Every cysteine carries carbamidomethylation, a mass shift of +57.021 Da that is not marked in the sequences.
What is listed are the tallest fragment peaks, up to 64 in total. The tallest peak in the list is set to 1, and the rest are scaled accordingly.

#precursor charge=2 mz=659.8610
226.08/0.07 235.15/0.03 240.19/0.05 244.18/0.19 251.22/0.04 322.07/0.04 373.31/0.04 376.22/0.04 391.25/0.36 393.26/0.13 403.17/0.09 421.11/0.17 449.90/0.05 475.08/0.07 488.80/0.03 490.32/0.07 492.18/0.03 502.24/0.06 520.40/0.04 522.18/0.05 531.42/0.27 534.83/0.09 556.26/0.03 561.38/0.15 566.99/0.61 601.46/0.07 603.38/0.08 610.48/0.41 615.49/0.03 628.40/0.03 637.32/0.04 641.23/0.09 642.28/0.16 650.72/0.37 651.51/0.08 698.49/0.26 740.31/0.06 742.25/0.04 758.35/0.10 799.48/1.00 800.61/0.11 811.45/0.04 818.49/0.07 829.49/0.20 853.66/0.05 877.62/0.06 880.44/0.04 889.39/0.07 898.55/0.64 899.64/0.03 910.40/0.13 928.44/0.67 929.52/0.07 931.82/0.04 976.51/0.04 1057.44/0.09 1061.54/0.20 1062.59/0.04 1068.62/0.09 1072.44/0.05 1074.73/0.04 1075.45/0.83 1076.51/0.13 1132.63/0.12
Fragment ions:
  226.08 y2-H2O
  240.19 b3-H2O
  244.18 y2
  373.31 y3-H2O
  391.25 y3
  393.26 a4
  403.17 b4-H2O
  421.11 b4
  449.90 y8++
  490.32 y4
  502.24 b5-H2O
  520.40 b5
  531.42 y9++
  561.38 y5
  566.99 y10++
  603.38 b6-H2O
  610.48 y11++
  650.72 precursor-H2O++
  698.49 y6
  740.31 b7-H2O
  758.35 b7
  799.48 y7
  800.61 y7 13C
  811.45 b8-H2O
  829.49 b8
  880.44 y8-H2O
  898.55 y8
  899.64 y8 13C
  910.40 b9-H2O
  928.44 b9
  929.52 b9 13C
  1061.54 y9
  1062.59 y9 13C
  1075.45 b10
  1076.51 b10 13C
  1132.63 y10
Matches:
#1 VSAYVTHAVFPK (confident, 99%)
Chemical formula: C63H95N15O16
Precursor error: -0.5 ppm
Explained intensity: 83%
Bonds covered: 10 of 11
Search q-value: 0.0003
Source protein: Ribose-phosphate pyrophosphokinase 4 (Os02g0714600, Q6ZFT5)
Protein positions: 259-270

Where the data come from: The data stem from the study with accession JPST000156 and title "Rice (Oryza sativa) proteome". The biological material was derived from Oryza sativa. Experimental condition: material: undifferentiated cultured cells; extract: tryptic digest. Protein cleavage by trypsin. Analysis was carried out on LTQ Orbitrap. The fragment scans are low resolution (about ±0.5 m/z).